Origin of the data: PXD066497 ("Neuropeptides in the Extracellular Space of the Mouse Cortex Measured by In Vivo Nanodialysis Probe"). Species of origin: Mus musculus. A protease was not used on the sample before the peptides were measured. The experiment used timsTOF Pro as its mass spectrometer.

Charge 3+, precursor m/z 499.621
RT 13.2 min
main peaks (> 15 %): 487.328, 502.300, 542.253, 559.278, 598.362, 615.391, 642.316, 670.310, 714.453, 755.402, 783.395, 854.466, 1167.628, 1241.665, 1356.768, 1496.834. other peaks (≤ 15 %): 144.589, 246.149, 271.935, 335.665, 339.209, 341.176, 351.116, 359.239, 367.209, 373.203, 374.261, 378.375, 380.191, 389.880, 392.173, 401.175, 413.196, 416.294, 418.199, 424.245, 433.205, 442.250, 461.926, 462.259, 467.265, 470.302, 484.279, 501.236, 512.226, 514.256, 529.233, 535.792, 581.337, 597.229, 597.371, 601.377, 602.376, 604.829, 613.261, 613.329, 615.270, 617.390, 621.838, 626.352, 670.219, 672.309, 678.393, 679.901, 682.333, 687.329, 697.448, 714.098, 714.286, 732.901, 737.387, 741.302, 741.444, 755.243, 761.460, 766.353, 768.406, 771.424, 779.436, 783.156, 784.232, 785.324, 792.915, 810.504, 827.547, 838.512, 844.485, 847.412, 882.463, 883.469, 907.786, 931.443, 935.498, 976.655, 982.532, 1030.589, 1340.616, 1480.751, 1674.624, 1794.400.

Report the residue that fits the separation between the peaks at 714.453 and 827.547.
The spacing of 113.094 matches leucine or isoleucine (L/I), whose residue mass is 113.084.

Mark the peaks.
670.310 (b(5)) | 615.391 (y(5)) | 783.395 (b(6)) | 714.453 (y(6)) | 755.402 (a(6)) | 487.328 (y(4)) | 642.316 (a(5)) | 542.253 (b(4)) | 598.362 (y(5)-NH3) | 854.466 (a(7)) | 529.233 (int DREQ) | 514.256 (a(4)) | 359.239 (y(3)) | 827.547 (y(7)) | 882.463 (b(7)) | 678.393 (y(11)^2) | 470.302 (y(4)-NH3) | 401.175 (int DRE) | 810.504 (y(7)-NH3) | 335.665 (b(5)^2)

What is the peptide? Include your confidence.
(ac)-VDREQLVQKARL (very strong, 99%)

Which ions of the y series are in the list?
y3, y4, y5, y6, y7 and y11.

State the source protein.
14-3-3 protein gamma (Ywhag, P61982), residues 2 to 13.